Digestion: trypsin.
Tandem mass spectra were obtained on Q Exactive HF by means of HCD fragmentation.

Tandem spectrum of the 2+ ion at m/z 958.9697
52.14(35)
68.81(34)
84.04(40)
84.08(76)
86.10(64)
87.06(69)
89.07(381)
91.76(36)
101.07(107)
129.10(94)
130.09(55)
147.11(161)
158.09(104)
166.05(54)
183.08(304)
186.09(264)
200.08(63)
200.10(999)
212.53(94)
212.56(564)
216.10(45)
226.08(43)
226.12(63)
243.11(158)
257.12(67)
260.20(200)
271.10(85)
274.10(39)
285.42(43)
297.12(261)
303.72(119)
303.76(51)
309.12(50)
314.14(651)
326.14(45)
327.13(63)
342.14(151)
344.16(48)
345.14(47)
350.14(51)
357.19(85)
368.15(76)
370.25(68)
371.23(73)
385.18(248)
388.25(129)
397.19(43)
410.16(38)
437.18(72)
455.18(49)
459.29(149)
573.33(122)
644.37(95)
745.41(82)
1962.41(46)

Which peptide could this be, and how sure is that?
AQNAGTDALNTDTANAQLK (confidence 0.99)

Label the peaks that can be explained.
147.11 y1, 260.20 y2, 388.25 y3, 459.29 y4, 573.33 y5, 644.37 y6, 745.41 y7, 200.10 b2, 314.14 b3, 385.18 b4, 129.10 y1-H2O, 130.09 y1-NH3, 371.23 y3-NH3, 183.08 b2-NH3, 297.12 b3-NH3, 368.15 b4-NH3, 357.19 a4, 158.09 internal-NA-CO, 186.09 internal-NA, 216.10 internal-NT, 243.11 internal-QN, 257.12 internal-ANA, 344.16 internal-NAGT, 345.14 internal-AGTD, 84.04 Q-NH3 immonium, 84.08 K-NH3 immonium, 86.10 L/I immonium, 87.06 N immonium, 101.07 Q immonium

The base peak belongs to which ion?
m/z 200.10 is labelled b2, which refers to the first 2 residues (AQ), charge 1+.

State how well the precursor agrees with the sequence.
Theoretical m/z = 958.9691, thus error = +0.7 ppm.

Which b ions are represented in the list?
b2, b3 and b4.